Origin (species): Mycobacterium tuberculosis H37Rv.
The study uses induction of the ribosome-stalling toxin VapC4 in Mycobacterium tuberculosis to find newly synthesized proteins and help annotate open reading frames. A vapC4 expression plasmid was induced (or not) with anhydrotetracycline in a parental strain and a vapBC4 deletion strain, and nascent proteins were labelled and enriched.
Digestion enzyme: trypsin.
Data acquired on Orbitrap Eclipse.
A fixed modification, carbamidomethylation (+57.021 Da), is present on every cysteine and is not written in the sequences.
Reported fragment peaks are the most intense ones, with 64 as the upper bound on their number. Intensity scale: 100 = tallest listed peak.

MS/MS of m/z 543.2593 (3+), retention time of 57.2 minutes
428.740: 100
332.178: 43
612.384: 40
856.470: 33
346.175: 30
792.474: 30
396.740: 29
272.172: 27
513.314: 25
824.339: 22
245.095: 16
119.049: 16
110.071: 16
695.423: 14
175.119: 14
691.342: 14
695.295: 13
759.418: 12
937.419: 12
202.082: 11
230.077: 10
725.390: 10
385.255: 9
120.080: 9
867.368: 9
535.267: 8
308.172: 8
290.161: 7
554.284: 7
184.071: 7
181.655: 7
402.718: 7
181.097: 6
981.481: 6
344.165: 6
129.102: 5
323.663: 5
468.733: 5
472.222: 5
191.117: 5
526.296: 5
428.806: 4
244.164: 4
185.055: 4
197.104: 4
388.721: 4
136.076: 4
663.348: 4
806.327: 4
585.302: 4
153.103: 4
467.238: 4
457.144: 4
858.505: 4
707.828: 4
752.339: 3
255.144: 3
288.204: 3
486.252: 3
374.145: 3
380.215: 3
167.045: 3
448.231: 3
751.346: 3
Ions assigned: H immonium at 110.071 | y(1) at 175.119 | b(2)-NH3 at 197.104 | b(6)²⁺ at 346.175 | b(7)²⁺ at 402.718 | y(4) at 448.231 | b(8)²⁺ at 467.238 | y(5) at 535.267 | b(5) at 554.284 | a(6) at 663.348 | b(6) at 691.342 | y(6) at 695.295 | y(12)²⁺ at 707.828 | y(7)-H2O at 806.327 | y(7) at 824.339 | y(8) at 937.419
Best candidate: GRPGWHLECSAMAR
Confidence: very strong
Lower-ranked matches: none found
Modified residues: only the fixed ones
Molecular formula: C68H106N24O19S2
Error: +3.3 ppm
Backbone bonds with an ion: 8 of 13
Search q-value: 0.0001
Protein match: Cysteine--tRNA ligase (cysS, P9WFW1)
Location: 203-216
Taxon: Mycobacterium tuberculosis
Precursor neutral mass: 1626.756 Da
Probable co-eluting peptide: NDPM[Oxidation]VQIPR, 2+, precursor 543.27. Ions: b(2) at 230.077 | y(2) at 272.172 | y(3) at 385.255 | y(4) at 513.314 | y(5) at 612.384 | y(6) at 759.418 | y(7) at 856.470